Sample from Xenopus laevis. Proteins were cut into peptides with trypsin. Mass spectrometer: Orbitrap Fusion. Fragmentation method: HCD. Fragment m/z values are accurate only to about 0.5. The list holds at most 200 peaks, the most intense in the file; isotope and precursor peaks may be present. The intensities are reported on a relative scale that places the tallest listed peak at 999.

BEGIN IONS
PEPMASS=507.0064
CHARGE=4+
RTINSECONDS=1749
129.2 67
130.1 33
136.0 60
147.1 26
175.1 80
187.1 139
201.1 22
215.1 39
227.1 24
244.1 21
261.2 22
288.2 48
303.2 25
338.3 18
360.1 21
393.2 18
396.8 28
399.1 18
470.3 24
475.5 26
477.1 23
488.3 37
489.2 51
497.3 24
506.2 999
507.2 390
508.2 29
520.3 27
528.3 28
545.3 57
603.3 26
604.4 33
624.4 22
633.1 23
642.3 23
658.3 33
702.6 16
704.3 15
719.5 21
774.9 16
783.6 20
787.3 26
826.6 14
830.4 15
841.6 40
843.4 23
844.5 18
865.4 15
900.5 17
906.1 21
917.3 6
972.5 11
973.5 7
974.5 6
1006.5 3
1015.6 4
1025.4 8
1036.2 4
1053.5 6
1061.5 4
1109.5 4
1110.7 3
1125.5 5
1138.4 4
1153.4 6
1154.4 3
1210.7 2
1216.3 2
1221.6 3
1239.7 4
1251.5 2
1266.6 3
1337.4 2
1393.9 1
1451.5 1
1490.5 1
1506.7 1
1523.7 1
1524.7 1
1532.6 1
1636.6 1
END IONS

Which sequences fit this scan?
TLEDEARTHEGQIQEIR
P(correct): 0.99
Other candidates: none

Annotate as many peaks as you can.
y1+: 175.1
y2+: 288.2
y4+: 545.3
y5+: 658.3
y7+: 843.4
y8+: 972.5
y9+: 1109.5
y10+: 1210.7
y12++: 719.5
y14++: 841.6
y15++: 906.1
y15+++: 604.4
b2+: 215.1
b9+: 1053.5
b11+: 1239.7
y4-NH3+: 528.3
y13-H2O++: 774.9
b11-H2O+: 1221.6
a2+: 187.1
y8+ 13C: 973.5
y9+ 13C: 1110.7